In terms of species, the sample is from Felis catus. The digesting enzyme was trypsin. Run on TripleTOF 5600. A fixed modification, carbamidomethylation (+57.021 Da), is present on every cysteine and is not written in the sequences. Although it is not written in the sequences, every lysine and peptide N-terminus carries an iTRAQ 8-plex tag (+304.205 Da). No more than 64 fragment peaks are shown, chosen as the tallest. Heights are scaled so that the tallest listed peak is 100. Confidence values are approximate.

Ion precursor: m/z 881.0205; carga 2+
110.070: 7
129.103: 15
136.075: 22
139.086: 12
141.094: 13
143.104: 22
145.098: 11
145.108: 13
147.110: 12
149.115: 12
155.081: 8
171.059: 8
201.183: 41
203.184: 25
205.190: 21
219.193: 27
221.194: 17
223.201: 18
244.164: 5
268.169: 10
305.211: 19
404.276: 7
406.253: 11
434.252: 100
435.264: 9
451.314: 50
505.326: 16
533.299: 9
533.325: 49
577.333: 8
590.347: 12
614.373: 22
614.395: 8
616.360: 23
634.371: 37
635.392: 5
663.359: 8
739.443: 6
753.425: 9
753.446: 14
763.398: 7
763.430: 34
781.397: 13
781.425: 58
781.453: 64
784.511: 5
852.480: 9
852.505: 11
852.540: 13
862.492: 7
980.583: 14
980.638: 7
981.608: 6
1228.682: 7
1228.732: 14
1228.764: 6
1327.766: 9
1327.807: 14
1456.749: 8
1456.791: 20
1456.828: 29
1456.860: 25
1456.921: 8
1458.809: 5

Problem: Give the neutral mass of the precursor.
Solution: 1760.026 Da, i.e. (m/z − 1.00728) × 2.

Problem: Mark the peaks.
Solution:
y1 +K: 451.31
y2 +Y: 614.37
y8: 1228.73
y9 +V: 1327.81
b1 +E: 434.25
b2 +V: 533.33
b3 +T: 634.37
b4 +F: 781.45
b3-H2O: 616.36
b4-H2O: 763.43
b5-H2O: 862.49
a1: 406.25
a2: 505.33
a4: 753.45
internal-PG: 155.08
Imm-Y: 136.08
whole tag: 305.21

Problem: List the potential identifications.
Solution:
1. EVTFVPGLYK, confident, 99%